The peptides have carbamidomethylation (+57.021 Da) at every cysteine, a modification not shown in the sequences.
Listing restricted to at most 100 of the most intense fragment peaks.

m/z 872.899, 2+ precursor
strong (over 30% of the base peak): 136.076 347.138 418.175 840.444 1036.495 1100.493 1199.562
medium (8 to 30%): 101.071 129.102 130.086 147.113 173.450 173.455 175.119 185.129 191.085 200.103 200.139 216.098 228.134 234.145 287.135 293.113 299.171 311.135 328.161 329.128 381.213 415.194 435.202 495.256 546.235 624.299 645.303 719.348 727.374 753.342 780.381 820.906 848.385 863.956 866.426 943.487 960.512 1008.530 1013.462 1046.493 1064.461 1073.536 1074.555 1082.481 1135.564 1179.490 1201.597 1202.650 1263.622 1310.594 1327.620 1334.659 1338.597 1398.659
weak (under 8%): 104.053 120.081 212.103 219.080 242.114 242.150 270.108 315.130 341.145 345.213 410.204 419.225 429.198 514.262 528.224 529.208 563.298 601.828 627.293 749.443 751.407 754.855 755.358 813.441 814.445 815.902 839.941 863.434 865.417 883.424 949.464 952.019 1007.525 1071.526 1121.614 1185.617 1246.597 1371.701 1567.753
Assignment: MSQAQVSM(ox)LEENFSK
Assignment confidence: 0.99
Modifications: oxidation on M8
Molecular formula: C72H117N19O27S2
Explained intensity: 62%
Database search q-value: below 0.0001
Protein's organism: Sulfurospirillum multivorans
Neutral mass: 1743.783 Da
Labelled peaks: 147.113 -> y(1), 234.145 -> y(2), 381.213 -> y(3), 495.256 -> y(4), 624.299 -> y(5), 753.342 -> y(6), 866.426 -> y(7), 1013.462 -> y(8), 1100.493 -> y(9), 1199.562 -> y(10), 1327.620 -> y(11), 1398.659 -> y(12), 219.080 -> b(2), 347.138 -> b(3), 418.175 -> b(4), 546.235 -> b(5), 645.303 -> b(6), 129.102 -> y(1)-H2O, 130.086 -> y(1)-NH3, 949.464 -> y(8)-CH4SO, 1036.495 -> y(9)-CH4SO, 1082.481 -> y(9)-H2O, 1135.564 -> y(10)-CH4SO, 1263.622 -> y(11)-CH4SO, 1310.594 -> y(11)-NH3, 1334.659 -> y(12)-CH4SO, 754.855 -> y(13)-H2O++, 329.128 -> b(3)-H2O, 528.224 -> b(5)-H2O, 529.208 -> b(5)-NH3, 627.293 -> b(6)-H2O, 191.085 -> a(2), 200.103 -> internal QA, 200.139 -> internal QV-CO, 216.098 -> internal SQ, 228.134 -> internal QV, 287.135 -> internal SQA, 299.171 -> internal AQV, 328.161 -> internal QAQ, 415.194 -> internal SQAQ, 101.071 -> immonium Q, 104.053 -> immonium M, 120.081 -> immonium F, 755.358 -> y(13)-H2O++ isotope
Further peaks fit a co-eluting peptide: LAGTSEIEEHILQM(ox)R [z=2] - 175.119 -> y(1), 185.129 -> b(2), 242.150 -> b(3), 563.298 -> y(4), 813.441 -> y(6), 1071.526 -> y(8)

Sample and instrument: Species in the dataset: Sulfurospirillum multivorans and Sulfurospirillum cavolei NBRC 109482. Recorded for this sample: material: cells; extract: crude extract, short SDS gel cleanup. The protease here was trypsin. Setup: Orbitrap Fusion, HCD.